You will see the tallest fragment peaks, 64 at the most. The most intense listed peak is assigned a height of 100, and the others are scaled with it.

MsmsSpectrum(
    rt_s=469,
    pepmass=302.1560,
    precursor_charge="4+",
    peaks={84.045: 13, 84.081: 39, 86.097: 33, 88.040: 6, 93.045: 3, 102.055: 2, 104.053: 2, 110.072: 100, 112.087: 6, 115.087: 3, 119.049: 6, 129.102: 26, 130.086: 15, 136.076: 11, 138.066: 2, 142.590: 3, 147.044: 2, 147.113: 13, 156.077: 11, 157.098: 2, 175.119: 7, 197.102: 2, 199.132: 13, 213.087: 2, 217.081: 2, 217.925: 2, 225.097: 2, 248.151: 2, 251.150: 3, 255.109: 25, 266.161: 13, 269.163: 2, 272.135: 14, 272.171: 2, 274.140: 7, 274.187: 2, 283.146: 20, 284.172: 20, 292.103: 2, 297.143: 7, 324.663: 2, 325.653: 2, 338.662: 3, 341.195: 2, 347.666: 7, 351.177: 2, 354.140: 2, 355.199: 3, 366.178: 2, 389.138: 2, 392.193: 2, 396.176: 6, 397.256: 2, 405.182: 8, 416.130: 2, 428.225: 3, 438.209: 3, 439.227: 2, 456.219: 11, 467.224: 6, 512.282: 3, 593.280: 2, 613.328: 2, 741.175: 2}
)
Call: DRPSHTDIHK (99%)
Mods: none
Formula: C50H80N18O17
Theoretical neutral mass: 1204.5949 Da
Error: +0.0 ppm
Matched intensity: 77%
Bonds covered: 7 of 9
Protein match: SH3KBP1 (MEDL_15033, A0A8S3R1A4)
Neutral mass: 1204.595 Da
Order not fixed by the main ion series: D1-R2, P3-S4
Fragment matches:
- y1, 147.11
- y2, 284.17
- y2^2+, 142.59
- y3, 397.26
- y3^2+, 199.13
- y4, 512.28
- y5, 613.33
- b2, 272.14
- b4, 456.22
- b5, 593.28
- b5^2+, 297.14
- b6^2+, 347.67
- b7^2+, 405.18
- y1-18, 129.10
- y1-17, 130.09
- y2-18, 266.16
- b2-17, 255.11
- b3-18, 351.18
- b4-18, 438.21
- b6-18^2+, 338.66
- b7-18^2+, 396.18
- a1, 88.04
- a3, 341.20
- a4, 428.23
- SH-28 internal, 197.10
- TD internal, 217.08
- SH internal, 225.10
- IH internal, 251.15
- HTD internal, 354.14
- DIH internal, 366.18
- HTDI internal, 467.22
- immonium K-17, 84.08
- immonium L/I, 86.10
- immonium H, 110.07
- immonium R-17, 112.09

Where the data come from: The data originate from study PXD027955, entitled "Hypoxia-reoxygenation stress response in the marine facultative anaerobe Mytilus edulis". The sample was obtained from Mytilus edulis. Recorded for this sample: material: digestive gland mitochondria; extract: phosphoprotein enrichment; treatment: hypoxia-reoxygenation (10 min anoxia, 15 min reoxygenation). Digested with trypsin. Instrument for these spectra: Q Exactive.